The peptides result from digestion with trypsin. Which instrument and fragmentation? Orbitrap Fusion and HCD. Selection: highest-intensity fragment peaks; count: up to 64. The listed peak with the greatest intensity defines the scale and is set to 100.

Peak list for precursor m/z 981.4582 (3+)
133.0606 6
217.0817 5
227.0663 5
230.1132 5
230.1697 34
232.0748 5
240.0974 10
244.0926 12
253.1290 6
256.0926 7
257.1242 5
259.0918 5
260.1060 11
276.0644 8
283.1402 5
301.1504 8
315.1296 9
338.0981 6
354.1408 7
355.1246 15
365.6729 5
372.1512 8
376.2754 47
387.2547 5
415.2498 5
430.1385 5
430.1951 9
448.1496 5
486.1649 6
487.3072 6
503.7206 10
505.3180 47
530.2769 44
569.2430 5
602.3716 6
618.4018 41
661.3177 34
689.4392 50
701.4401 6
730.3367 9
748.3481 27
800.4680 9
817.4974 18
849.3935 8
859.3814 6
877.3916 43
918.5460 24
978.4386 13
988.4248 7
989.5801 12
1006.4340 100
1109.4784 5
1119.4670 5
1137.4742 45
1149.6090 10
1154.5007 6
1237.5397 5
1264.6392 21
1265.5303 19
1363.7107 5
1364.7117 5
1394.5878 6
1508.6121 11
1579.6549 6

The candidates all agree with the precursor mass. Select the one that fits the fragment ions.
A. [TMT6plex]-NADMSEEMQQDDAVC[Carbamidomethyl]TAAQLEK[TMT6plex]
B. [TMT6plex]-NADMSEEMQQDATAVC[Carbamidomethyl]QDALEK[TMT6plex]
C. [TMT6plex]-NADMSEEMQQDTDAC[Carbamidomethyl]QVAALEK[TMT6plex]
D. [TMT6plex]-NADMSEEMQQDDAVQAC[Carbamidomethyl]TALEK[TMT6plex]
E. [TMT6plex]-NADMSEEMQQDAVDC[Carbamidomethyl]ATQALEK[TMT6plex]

Choice E, [TMT6plex]-NADMSEEMQQDAVDC[Carbamidomethyl]ATQALEK[TMT6plex]. Per candidate, the matched b and y ions number 15 for A, 15 for B, 13 for C, 14 for D and 20 for E.

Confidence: high, 99%
Peak assignments:
mz,ion
376.28,y1
505.32,y2
618.40,y3
689.44,y4
817.50,y5
918.55,y6
989.58,y7
1149.61,y8
1264.64,y9
1363.71,y10
415.25,b2
530.28,b3
661.32,b4
748.35,b5
877.39,b6
1006.43,b7
1137.47,b8
1265.53,b9
1508.61,b11
1579.65,b12
487.31,y2-H2O
800.47,y5-NH3
730.34,b5-H2O
859.38,b6-H2O
988.42,b7-H2O
1119.47,b8-H2O
387.25,a2
849.39,a6
978.44,a7
1109.48,a8
1237.54,a9
217.08,int. SE
230.11,int. TQ
232.07,int. C[Carbamidomethyl]A
244.09,int. QD
257.12,int. QQ
259.09,int. EE
260.11,int. MQ
276.06,int. DC[Carbamidomethyl]
283.14,int. ATQ-H2O
301.15,int. ATQ
315.13,int. QDA
372.15,int. QQD
448.15,int. DC[Carbamidomethyl]AT
230.17,tag ion
1364.71,y10 iso1